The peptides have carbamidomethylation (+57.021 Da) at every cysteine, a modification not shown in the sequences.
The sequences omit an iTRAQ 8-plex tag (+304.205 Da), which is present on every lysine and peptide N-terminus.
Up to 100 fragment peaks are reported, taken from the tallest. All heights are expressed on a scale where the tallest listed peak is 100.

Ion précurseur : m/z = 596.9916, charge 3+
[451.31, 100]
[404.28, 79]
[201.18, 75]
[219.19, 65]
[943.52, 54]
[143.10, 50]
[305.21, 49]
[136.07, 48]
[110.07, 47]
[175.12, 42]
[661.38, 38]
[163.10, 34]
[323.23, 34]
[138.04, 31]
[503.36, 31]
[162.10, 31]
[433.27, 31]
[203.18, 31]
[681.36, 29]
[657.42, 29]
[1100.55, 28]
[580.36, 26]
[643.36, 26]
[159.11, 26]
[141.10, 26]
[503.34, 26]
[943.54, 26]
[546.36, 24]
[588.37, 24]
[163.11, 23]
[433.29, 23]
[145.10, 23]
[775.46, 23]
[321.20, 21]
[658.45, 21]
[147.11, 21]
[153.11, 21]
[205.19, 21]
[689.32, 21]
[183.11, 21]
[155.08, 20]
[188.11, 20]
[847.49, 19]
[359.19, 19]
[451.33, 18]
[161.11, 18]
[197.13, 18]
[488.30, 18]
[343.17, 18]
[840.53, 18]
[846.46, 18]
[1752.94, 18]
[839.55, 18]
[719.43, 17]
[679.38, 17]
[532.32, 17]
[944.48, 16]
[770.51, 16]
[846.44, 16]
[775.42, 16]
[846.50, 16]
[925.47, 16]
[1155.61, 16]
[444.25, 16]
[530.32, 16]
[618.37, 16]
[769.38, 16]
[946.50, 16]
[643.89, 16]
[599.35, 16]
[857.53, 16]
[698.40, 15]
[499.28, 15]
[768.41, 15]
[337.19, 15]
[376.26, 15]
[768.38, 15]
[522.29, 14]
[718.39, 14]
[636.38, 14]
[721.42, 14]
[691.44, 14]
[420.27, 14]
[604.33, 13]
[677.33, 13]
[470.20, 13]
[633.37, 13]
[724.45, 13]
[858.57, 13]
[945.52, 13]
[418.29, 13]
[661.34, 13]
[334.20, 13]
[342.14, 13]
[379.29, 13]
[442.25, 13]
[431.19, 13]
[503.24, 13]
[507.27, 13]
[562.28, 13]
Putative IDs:
  QIDGQPAGTSLLER, probability 0.90
Elemental formula: C69[13C]7H129N22[15N]O26
Precursor mass error: -8.6 ppm
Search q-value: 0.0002
From protein: Lysosomal Pro-X carboxypeptidase (Ahy_A01g003312, A0A445ESM2)
Species: Arachis hypogaea
Fragment matches: 175.12 -> y1; 305.21 -> intact tag; 433.27 -> b1; 530.32 -> y4; 546.36 -> b2; 599.35 -> y5-18; 633.37 -> a3; 643.36 -> b3-18; 661.38 -> b3; 718.39 -> b4; 775.42 -> y7; 846.46 -> b5; 943.52 -> b6; 1155.61 -> b9-17

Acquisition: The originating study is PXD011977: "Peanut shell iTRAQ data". Source organism: Arachis hypogaea. Enzyme: trypsin. MS/MS acquired on TripleTOF 5600.